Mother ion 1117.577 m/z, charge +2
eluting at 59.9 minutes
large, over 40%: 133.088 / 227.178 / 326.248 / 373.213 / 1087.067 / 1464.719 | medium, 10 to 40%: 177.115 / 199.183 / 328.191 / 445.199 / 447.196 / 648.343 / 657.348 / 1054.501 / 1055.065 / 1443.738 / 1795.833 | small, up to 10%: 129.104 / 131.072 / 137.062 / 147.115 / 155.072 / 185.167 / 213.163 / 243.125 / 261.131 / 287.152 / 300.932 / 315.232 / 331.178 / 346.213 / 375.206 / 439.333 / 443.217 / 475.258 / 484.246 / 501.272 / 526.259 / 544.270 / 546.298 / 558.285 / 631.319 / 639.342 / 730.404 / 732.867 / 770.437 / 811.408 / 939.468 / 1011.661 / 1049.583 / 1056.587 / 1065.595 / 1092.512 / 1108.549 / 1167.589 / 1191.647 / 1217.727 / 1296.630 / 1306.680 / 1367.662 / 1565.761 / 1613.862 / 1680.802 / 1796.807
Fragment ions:
* 147.115 = y1
* 373.213 = y3
* 501.272 = y4
* 648.343 = y5
* 811.408 = y6
* 939.468 = y7
* 1054.501 = y8
* 1167.589 = y9
* 1296.630 = y10
* 1367.662 = y11
* 1464.719 = y12
* 732.867 = y12(2+)
* 1565.761 = y13
* 1680.802 = y14
* 1795.833 = y15
* 227.178 = b2
* 326.248 = b3
* 439.333 = b4
* 770.437 = b7
* 129.104 = y1-H2O
* 484.246 = y4-NH3
* 631.319 = y5-NH3
* 199.183 = a2
* 185.167 = internal IV-CO
* 213.163 = internal IV
* 328.191 = internal VID
* 443.217 = internal VIDD
* 445.199 = internal IDDT
* 526.259 = internal PAEID
Suggested sequence: IIVIDDTPAEIDQYFQPEK, probability 0.99
PTMs: none; Explained intensity: 50%; Bond coverage: 16 of 18; Neutral mass: 2233.139 Da; Residues the ladder does not order: P17-E18

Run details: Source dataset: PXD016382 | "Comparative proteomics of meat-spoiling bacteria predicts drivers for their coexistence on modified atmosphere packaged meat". Sample details: material: bacterial cells; medium: meat simulation medium; time: exponential growth phase. Digestion of the proteins employed trypsin. Spectra were recorded on Q Exactive HF-X using HCD fragmentation.